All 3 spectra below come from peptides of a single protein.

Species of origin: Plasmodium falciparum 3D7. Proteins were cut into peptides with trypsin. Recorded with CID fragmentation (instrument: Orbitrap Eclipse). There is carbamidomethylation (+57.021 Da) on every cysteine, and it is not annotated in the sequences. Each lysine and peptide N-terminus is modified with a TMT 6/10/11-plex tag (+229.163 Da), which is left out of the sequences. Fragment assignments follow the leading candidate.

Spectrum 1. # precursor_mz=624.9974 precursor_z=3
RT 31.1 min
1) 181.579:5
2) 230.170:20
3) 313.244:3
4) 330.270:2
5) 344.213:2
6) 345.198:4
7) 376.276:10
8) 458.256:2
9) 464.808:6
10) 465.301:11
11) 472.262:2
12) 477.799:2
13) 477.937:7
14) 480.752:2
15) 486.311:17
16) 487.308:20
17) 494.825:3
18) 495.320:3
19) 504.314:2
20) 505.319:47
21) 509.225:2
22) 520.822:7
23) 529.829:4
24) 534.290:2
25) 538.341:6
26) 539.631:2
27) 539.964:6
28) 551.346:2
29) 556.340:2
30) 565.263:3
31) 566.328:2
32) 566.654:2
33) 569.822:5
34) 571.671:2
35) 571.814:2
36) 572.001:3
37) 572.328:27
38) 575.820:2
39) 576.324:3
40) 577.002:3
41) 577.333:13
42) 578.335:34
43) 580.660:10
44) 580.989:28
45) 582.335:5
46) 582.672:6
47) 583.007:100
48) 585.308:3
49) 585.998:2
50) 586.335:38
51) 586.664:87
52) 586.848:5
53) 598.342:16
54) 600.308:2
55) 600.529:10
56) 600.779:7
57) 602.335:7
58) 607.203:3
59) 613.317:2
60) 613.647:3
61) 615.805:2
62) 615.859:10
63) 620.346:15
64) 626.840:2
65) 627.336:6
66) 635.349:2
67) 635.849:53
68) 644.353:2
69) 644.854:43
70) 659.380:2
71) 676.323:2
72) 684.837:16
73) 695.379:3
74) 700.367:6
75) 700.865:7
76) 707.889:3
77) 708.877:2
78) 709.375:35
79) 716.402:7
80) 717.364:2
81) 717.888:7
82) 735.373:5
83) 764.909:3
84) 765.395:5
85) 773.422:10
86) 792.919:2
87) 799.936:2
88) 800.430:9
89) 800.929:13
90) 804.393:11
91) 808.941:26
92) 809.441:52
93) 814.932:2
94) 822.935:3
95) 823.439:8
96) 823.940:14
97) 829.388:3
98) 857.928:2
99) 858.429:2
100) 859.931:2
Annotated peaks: 376.276: y1; 505.319: y2; 620.346: y3; 735.373: y4; 765.395: y8++; 344.213: b1; 458.256: b2; 486.311: b4++; 684.837: b7++; 487.308: y2-H2O; 602.335: y3-H2O; 717.364: y4-H2O; 804.393: y5-H3PO4; 480.752: y6-H3PO4++; 659.380: y7-H3PO4++; 716.402: y8-H3PO4++; 477.799: b4-NH3++; 520.822: b5-H3PO4++; 578.335: b6-H3PO4++; 635.849: b7-H3PO4++; 676.323: b7-NH3++; 700.367: b8-H3PO4++; 230.170: tag ion; 700.865: b8-H3PO4++ isotope
What it could be: {"NNKRS[+79.9663]DDEK": "99%"}

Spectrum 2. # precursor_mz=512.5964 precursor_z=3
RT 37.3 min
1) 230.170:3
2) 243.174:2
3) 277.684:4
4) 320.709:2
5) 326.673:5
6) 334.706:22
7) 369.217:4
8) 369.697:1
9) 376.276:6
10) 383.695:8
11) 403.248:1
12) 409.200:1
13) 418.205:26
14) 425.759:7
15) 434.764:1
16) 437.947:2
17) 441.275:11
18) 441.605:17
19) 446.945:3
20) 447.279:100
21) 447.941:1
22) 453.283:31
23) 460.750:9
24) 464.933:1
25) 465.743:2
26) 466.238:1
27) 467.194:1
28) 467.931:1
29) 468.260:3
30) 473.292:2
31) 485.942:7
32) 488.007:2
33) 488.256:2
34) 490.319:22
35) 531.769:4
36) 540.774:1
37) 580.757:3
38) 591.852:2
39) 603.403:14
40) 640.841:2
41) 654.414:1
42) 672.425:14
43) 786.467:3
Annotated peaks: 376.276: y1; 490.319: y2; 603.403: y3; 243.174: b2++; 326.673: b3++; 383.695: b4++; 467.194: b5++; 580.757: b7++; 473.292: y2-NH3; 672.425: y4-H3PO4; 786.467: y5-H3PO4; 277.684: b3-H3PO4++; 334.706: b4-H3PO4++; 418.205: b5-H3PO4++; 531.769: b7-H3PO4++; 230.170: tag ion
What it could be: {"VRS[+79.9663]NS[+79.9663]INK": "99%"}

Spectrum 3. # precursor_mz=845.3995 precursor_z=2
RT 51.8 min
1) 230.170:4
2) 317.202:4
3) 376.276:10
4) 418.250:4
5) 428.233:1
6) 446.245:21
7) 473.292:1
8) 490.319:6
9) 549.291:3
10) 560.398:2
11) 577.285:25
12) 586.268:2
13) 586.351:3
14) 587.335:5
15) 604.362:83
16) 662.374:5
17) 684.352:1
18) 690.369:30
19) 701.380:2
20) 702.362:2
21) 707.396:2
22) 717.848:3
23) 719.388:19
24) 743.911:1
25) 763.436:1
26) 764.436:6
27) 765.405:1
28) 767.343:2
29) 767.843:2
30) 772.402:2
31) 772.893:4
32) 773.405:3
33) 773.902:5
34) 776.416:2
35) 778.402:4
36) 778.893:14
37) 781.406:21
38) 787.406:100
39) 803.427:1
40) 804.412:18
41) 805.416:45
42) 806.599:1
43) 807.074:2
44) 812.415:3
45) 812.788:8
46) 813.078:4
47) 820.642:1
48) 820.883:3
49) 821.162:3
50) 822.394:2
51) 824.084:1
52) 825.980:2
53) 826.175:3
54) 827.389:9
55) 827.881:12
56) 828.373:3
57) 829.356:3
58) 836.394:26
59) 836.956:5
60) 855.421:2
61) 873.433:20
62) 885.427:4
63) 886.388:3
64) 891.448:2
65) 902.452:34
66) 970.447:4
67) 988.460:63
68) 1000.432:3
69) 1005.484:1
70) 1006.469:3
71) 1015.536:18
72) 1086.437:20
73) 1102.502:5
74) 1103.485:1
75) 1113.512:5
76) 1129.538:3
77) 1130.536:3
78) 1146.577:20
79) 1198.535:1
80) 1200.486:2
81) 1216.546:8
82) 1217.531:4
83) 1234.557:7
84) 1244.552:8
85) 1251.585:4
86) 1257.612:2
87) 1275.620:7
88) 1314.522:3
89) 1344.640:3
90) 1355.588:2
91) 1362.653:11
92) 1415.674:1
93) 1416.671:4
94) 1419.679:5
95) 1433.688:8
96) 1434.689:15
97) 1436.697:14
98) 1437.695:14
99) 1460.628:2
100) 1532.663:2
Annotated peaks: 376.276: y1; 490.319: y2; 604.362: y3; 719.388: y4; 886.388: y5; 1000.432: y6; 1113.512: y7; 1244.552: y8; 317.202: b1; 446.245: b2; 577.285: b3; 690.369: b4; 804.412: b5; 1086.437: b7; 1200.486: b8; 1314.522: b9; 473.292: y2-NH3; 586.351: y3-H2O; 587.335: y3-NH3; 701.380: y4-H2O; 702.362: y4-NH3; 902.452: y6-H3PO4; 1015.536: y7-H3PO4; 1146.577: y8-H3PO4; 1275.620: y9-H3PO4; 1355.588: y9-H2O; 428.233: b2-H2O; 873.433: b6-H3PO4; 988.460: b7-H3PO4; 1102.502: b8-H3PO4; 1216.546: b9-H3PO4; 418.250: a2; 549.291: a3; 662.374: a4; 776.416: a5; 836.394: precursor-H2O++; 230.170: tag ion
What it could be: {"SEMLNS[+79.9663]DNNK": "99%"}

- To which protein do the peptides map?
  Uncharacterized protein (PF3D7_0530300, C0H4G8).

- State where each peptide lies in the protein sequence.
  VRSNSINK (158-165), NNKRSDDEK (484-492), SEMLNSDNNK (980-989).

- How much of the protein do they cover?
  27 of 1446 residues, which is 2%.